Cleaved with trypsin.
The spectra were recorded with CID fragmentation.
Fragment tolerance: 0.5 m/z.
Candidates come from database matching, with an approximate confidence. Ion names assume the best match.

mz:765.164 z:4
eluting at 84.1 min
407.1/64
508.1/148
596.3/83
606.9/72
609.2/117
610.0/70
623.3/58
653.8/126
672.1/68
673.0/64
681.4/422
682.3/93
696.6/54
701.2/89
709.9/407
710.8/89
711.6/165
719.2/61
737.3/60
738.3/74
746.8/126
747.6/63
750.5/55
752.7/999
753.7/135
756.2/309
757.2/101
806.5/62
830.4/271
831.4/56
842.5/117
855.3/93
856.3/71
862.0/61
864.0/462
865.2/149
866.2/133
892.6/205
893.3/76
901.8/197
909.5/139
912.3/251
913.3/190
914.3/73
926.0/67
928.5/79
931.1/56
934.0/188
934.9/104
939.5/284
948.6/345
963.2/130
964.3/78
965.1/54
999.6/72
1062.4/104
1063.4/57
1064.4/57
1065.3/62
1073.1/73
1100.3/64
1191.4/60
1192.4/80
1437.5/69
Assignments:
m/z 596.3: b_11^2+
m/z 806.5: a_8
m/z 934.0: y_17^2+
Top hit: NLSLGLHVEVEPSVFFTRVSTLPATSTR (45%)